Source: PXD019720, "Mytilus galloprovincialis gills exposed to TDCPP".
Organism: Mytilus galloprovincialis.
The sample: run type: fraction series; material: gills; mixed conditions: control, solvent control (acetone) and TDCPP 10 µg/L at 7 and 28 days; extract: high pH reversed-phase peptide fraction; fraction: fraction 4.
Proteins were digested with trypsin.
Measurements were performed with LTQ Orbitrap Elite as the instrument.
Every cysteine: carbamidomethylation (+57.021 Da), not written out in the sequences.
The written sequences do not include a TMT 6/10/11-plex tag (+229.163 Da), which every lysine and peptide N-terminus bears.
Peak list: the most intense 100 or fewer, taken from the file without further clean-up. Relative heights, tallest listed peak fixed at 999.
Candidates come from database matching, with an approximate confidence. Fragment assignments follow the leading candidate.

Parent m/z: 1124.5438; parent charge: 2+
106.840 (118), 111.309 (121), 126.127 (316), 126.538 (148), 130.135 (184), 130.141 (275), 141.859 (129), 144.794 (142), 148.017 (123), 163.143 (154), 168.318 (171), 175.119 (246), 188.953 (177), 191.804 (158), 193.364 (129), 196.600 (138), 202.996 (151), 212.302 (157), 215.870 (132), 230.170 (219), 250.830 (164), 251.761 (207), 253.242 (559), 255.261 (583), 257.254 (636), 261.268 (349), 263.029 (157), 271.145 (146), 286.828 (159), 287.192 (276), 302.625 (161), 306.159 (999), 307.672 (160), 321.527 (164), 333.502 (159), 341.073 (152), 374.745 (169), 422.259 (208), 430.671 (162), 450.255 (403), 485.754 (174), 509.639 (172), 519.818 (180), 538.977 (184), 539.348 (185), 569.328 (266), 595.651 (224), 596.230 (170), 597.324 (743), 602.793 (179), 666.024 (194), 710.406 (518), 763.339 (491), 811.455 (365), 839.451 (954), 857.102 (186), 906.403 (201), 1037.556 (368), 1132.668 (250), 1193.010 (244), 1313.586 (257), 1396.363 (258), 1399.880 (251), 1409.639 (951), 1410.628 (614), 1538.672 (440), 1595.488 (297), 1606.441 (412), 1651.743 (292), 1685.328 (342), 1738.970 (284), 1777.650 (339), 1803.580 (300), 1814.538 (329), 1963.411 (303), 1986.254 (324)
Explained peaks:
mz,ion
175.12,y1 +R
306.16,y2 +M
763.34,y6
1409.64,y12
1538.67,y13 +E
287.19,b1 +G
450.26,b2 +Y
597.32,b3 +F
710.41,b4 +I
839.45,b5 +E
1037.56,b7 +PT
422.26,a2
569.33,a3
811.46,a5
230.17,tag ion
126.13,tag reporter
130.14,tag reporter
130.14,tag reporter
First choice: GYFIEPTVFSDVNEDMR [confident, 99%]
Elemental formula: C98[13C]4H151N22[15N]O32S; Calculated monoisotopic mass: 2247.0721 Da; Explained intensity: 38%; Backbone bonds with an ion: 9 of 16; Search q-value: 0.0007; Protein match: Omega-crystallin (MGAL_10B023521, A0A8B6GKQ4); Protein positions: 373-389; Stretches of unproven order: P6-T7, V8-D11, V12-D15